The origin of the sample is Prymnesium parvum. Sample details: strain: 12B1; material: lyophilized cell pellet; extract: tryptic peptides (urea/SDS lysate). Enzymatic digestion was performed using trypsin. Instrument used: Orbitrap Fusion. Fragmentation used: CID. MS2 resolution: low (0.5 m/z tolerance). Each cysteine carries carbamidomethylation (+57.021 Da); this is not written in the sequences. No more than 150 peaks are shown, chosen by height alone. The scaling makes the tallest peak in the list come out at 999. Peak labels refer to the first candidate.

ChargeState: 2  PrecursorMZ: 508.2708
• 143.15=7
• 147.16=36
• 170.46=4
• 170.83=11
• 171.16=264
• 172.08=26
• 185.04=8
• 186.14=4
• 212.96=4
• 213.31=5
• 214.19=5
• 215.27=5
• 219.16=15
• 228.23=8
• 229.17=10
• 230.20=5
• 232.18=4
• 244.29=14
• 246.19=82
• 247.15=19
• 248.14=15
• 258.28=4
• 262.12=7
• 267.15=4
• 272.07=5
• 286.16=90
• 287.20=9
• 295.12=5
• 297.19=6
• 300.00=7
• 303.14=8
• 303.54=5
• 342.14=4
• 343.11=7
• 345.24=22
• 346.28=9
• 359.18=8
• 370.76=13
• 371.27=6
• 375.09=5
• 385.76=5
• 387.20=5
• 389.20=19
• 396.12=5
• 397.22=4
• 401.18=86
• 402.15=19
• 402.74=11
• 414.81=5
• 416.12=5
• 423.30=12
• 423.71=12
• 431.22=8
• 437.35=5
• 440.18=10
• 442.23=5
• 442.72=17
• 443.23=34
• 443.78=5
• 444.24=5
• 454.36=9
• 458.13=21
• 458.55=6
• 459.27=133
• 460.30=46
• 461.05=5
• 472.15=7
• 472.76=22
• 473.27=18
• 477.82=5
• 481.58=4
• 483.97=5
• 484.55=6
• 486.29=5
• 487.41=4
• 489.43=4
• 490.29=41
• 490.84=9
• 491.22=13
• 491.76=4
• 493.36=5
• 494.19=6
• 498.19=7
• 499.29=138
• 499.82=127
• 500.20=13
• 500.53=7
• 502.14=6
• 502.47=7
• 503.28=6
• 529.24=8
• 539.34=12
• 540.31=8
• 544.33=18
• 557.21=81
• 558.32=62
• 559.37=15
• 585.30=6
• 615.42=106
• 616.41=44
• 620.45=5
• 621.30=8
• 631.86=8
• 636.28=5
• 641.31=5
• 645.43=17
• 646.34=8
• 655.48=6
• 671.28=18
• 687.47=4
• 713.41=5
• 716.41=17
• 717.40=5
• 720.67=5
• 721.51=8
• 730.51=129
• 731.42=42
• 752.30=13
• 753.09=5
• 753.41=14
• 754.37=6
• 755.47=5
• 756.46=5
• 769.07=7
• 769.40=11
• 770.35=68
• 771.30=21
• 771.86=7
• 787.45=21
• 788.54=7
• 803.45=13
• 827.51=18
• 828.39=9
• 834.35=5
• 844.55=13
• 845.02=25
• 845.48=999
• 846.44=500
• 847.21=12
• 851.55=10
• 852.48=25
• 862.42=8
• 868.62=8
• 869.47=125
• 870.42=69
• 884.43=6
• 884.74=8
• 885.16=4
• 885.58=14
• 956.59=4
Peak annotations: 147.16: y1 +K, 246.19: y2 +V, 345.24: y3 +V, 459.27: y4 +N, 615.42: y6 +GV, 730.51: y7 +D, 845.48: y8 +D, 472.76: y9^2 +V, 171.16: b2 +AV, 286.16: b3 +D, 401.18: b4 +D, 458.13: b5 +G, 557.21: b6 +V, 770.35: b8 +NV, 869.47: b9 +V, 852.48: b9-NH3, 499.29: p-H2O^2, 402.15: b4+i, 460.30: y4+i, 616.41: y6+i, 731.42: y7+i, 771.30: b8+i, 846.44: y8+i, 870.42: b9+i
ID: AVDDGVNVVK
Estimated confidence: near certain, 99%
Modified residues: none; Formula: C43H74N12O16; Precursor mass error: -7.4 ppm; Bonds covered: 9 of 9; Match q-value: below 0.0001; From protein: CCT-theta (AB1Y20_011007, A0AB34IKJ1); Position in protein: 397-406; Residues whose order the peaks leave open: none